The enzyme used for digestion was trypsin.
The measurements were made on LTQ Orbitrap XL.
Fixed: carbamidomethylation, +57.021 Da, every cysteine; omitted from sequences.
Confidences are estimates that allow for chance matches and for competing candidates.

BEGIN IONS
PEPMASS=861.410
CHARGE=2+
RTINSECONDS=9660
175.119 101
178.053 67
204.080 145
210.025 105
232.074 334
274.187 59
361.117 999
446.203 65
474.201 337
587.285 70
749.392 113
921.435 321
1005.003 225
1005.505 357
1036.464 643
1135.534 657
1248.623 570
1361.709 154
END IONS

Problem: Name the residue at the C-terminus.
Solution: R = arginine.

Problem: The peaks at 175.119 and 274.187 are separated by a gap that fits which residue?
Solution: Gap: 99.068 | Match: valine (V) | Residue mass: 99.068

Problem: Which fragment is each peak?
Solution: {"175.119": "y1 +R", "274.187": "y2 +V", "749.392": "y6", "921.435": "y8 +GD", "1036.464": "y9 +D", "1135.534": "y10 +V", "1248.623": "y11 +L", "1361.709": "y12 +I", "232.074": "b2 +CA", "361.117": "b3 +E", "474.201": "b4 +I", "587.285": "b5 +L", "204.080": "a2", "446.203": "a4"}

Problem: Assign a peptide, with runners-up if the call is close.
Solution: CAEILVDGDQAFEVR (confidence 99%)

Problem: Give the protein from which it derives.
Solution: Diaminopimelate decarboxylase (lysA-II, Q88CF4), residues 384 to 398.

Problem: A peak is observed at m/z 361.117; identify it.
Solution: m/z 361.117 is b3: the first 3 residues (CAE), charge 1+.

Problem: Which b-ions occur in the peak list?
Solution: b2, b3, b4 and b5.

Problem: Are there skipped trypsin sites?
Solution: None were missed.